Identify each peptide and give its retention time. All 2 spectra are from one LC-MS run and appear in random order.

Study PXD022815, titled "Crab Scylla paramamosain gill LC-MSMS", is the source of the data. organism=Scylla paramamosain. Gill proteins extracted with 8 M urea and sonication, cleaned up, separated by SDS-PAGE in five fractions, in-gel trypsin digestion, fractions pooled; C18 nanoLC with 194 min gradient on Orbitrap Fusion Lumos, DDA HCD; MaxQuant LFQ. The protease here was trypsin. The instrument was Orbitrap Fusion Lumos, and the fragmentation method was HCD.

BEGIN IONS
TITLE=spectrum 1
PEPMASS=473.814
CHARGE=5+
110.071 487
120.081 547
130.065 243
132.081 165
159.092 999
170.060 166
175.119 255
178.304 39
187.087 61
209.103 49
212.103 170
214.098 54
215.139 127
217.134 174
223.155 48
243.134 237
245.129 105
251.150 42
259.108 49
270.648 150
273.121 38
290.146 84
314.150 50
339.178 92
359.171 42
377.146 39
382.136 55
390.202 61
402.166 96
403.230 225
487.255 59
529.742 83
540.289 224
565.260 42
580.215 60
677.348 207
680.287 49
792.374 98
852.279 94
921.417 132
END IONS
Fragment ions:
* 175.119 = y1 +R
* 290.146 = y2 +D
* 403.230 = y3 +I
* 540.289 = y4 +H
* 270.648 = y4++
* 677.348 = y5 +H
* 339.178 = y5++
* 792.374 = y6 +D
* 921.417 = y7 +E
* 529.742 = y8++ +H
* 565.260 = y9++ +A
* 680.287 = y11++ +DD
* 243.134 = b2 +LE
* 390.202 = b3 +F
* 487.255 = b4 +P
* 273.121 = y2-NH3
* 215.139 = a2
* 209.103 = internal AH
* 217.134 = internal FP-CO
* 223.155 = internal HI-CO
* 245.129 = internal FP
* 251.150 = internal HI
* 382.136 = internal HED
* 110.071 = imm. H
* 120.081 = imm. F
* 159.092 = imm. W
Peptide matches:
#1 LEFPFWWDDAHEDHHIDR, secure, 99%
RT (min): 47.5

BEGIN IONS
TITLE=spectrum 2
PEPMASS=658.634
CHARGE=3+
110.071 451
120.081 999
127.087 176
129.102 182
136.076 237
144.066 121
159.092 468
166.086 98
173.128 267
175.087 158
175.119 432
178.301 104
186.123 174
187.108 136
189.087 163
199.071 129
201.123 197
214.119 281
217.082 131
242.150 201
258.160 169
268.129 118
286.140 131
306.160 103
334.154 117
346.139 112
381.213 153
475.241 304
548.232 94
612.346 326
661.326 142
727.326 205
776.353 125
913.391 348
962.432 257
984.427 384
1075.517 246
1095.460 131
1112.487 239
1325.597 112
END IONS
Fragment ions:
* 175.119 = y1 +R
* 475.241 = y3 +YH
* 727.326 = y5 +HD
* 913.391 = y7 +GE
* 984.427 = y8 +A
* 1112.487 = y9 +Q
* 1325.597 = y11 +NV
* 217.082 = b2 +DT
* 1095.460 = y9-NH3
* 548.232 = y9-NH3++
* 199.071 = b2-H2O
* 346.139 = b3-H2O
* 189.087 = a2
* 186.123 = internal VN-CO
* 214.119 = internal VN
* 306.160 = internal FW-CO
* 334.154 = internal FW
* 110.071 = imm. H
* 120.081 = imm. F
* 136.076 = imm. Y
* 159.092 = imm. W
Peptide matches:
#1 DTFWVNVQAGEHDYHR, secure, 99%
RT (min): 31.2